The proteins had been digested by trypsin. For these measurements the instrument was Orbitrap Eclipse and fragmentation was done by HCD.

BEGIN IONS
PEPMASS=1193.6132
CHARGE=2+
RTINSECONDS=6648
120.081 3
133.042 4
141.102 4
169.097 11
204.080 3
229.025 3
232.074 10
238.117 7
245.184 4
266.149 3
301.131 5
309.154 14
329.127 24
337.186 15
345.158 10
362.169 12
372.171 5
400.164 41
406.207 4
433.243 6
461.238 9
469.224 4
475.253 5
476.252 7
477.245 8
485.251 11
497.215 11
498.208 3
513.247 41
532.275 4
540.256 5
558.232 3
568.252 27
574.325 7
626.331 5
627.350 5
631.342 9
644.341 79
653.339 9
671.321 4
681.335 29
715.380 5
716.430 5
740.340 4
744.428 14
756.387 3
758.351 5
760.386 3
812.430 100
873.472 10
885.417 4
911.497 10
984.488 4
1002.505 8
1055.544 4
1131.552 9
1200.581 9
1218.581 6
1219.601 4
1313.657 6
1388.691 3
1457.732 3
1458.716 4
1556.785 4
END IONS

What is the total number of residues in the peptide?
Number of residues: 23.

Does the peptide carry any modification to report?
Yes; carbamidomethylation on C20.

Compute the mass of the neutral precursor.
Multiplying (m/z − 1.00728) by 2 gives a neutral mass of 2385.212 Da.

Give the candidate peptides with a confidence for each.
FVDVLGLEEESLGSVPAPAC[Carbamidomethyl]ALL 99%

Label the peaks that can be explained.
{"120.081": "imm F", "133.042": "imm C(cam)", "141.102": "int(PA-CO)", "169.097": "int(PA)", "204.080": "int(AC[Carbamidomethyl]-CO)", "232.074": "int(AC[Carbamidomethyl])", "245.184": "y2", "266.149": "int(PAP)", "329.127": "int(PAC[Carbamidomethyl])", "337.186": "int(PAPA)", "345.158": "int(C[Carbamidomethyl]AL)", "362.169": "b3", "400.164": "int(APAC[Carbamidomethyl])", "433.243": "a4", "461.238": "b4", "476.252": "y4", "497.215": "int(PAPAC[Carbamidomethyl])", "513.247": "int(PAC[Carbamidomethyl]AL)", "568.252": "int(PAPAC[Carbamidomethyl]A)", "574.325": "b5", "631.342": "b6", "644.341": "y6", "715.380": "y7", "716.430": "a7", "744.428": "b7", "812.430": "y8", "873.472": "b8", "911.497": "y9", "984.488": "b9-H2O", "1002.505": "b9", "1055.544": "y11", "1131.552": "b10", "1200.581": "b11-H2O", "1218.581": "b11", "1313.657": "b12-H2O", "1388.691": "b13", "1556.785": "b15-H2O"}

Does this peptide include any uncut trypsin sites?
No.

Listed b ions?
b3, b4, b5, b6, b7, b8, b9, b10, b11 and b13.

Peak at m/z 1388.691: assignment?
Peak m/z 1388.691 -> b13: the first 13 residues (FVDVLGLEEESLG), charge 1+.